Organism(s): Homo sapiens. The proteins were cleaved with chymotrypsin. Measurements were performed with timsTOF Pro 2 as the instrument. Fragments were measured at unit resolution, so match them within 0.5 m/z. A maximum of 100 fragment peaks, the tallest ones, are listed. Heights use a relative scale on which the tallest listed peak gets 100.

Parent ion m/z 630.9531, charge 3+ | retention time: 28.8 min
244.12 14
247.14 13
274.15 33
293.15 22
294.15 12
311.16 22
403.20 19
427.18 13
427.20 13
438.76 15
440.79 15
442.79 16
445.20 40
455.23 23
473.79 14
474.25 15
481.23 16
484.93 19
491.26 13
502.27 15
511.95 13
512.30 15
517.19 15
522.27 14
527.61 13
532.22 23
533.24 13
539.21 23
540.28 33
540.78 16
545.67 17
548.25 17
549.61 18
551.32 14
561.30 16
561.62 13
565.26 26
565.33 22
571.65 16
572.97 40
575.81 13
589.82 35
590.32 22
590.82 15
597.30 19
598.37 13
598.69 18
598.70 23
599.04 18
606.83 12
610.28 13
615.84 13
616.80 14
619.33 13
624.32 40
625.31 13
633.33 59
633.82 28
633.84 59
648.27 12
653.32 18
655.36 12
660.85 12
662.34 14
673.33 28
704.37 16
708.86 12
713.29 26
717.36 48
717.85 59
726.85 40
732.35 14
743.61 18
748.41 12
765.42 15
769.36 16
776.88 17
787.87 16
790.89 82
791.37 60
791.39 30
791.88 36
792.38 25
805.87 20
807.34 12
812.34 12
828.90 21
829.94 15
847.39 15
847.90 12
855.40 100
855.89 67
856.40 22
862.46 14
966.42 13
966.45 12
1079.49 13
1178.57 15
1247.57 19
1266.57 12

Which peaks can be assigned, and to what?
m/z 855.40: b15++
m/z 790.89: b14++
m/z 633.33: b12++
m/z 717.36: b13-H2O++
m/z 589.82: b11++
m/z 540.28: b10++
m/z 713.29: y5
m/z 455.23: b8++
m/z 293.15: y2-H2O
m/z 311.16: y2
m/z 1178.57: b11
m/z 551.32: b5
m/z 1079.49: b10
m/z 966.42: b9
m/z 648.27: b6-NH3
m/z 812.34: y6

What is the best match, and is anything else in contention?
KGHDLNEDGLVSWEEY (prob. 99%)

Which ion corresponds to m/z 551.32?
The peak at m/z 551.32 belongs to b5, i.e. the first 5 residues (KGHDL), charge 1+.